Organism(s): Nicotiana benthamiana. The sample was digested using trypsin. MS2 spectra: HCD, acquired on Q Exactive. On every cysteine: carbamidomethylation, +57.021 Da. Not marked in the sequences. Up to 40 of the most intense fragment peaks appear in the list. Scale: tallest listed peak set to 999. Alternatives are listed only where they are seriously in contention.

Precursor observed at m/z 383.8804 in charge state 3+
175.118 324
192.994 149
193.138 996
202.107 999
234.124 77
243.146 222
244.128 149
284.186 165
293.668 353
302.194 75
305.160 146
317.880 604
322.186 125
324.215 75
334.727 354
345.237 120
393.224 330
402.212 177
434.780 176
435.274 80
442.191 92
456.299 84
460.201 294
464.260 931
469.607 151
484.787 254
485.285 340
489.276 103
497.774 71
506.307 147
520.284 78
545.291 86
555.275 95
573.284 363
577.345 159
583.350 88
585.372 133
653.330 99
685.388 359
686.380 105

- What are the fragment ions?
  175.118 → y1
244.128 → b2
305.160 → y2-NH3
322.186 → y2
393.224 → y3
442.191 → b4-H2O
460.201 → b4
464.260 → y4
545.291 → a5
555.275 → b5-H2O
573.284 → b5
577.345 → y5

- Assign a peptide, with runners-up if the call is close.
  KDTDILAAFR
Posterior probability: 99%

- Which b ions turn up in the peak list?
  b2, b4 and b5.

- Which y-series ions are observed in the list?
  y1, y2, y3, y4 and y5.

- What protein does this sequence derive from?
  Ribulose bisphosphate carboxylase large chain (rbcL, Q3C1J4, Nicotiana sylvestris), residues 32 to 41 (other genes whose proteins hold it: 2).